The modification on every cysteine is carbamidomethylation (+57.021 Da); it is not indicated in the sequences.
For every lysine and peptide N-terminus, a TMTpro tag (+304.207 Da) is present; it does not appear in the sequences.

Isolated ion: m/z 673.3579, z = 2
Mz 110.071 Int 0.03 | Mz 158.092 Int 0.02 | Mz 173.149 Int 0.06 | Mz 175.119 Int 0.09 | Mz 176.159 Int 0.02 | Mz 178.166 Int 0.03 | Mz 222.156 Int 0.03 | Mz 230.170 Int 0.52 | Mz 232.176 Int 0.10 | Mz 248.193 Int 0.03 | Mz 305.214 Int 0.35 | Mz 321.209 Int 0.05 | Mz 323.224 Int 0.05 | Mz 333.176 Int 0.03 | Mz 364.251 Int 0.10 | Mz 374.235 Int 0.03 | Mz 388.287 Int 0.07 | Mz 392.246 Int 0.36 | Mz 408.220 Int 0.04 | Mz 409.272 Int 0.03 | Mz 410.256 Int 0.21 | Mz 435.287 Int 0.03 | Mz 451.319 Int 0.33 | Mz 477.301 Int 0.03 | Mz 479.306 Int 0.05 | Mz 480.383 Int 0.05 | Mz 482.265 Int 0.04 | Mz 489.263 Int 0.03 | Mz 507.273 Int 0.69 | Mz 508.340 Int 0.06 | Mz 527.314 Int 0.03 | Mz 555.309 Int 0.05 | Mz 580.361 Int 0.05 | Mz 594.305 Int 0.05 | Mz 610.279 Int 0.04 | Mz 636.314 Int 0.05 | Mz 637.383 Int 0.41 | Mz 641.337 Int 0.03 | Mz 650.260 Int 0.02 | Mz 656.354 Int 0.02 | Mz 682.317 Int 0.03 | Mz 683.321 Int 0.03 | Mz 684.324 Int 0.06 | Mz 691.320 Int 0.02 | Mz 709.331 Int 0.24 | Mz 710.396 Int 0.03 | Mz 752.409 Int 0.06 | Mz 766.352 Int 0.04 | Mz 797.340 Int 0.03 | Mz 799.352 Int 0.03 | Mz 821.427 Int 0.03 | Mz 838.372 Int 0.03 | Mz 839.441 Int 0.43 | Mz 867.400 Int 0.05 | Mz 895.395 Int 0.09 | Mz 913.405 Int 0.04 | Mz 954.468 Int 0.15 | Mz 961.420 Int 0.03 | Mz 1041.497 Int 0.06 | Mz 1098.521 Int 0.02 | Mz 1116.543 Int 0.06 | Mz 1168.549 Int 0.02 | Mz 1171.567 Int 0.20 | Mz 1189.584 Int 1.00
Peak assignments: 451.319: y1 +K | 508.340: y2 +G | 710.396: y4 +SD | 839.441: y5 +E | 954.468: y6 +D | 392.246: b1 +S | 507.273: b2 +D | 636.314: b3 +E | 838.372: b5 +SD | 895.395: b6 +G | 821.427: y5-H2O | 489.263: b2-H2O | 364.251: a1 | 867.400: a6 | 305.214: intact tag
Putative peptide: SDESDGK
Est. probability: 75%

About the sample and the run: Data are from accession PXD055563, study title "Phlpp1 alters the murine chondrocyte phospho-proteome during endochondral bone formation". In terms of species, the sample is from Mus musculus. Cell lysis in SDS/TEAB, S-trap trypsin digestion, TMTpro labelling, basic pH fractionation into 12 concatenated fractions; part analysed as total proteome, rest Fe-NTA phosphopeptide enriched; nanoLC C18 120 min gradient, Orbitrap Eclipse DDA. Recorded for this sample: material: chondrocytes; extract: total protein (unenriched); fraction: 02. Protease used: trypsin.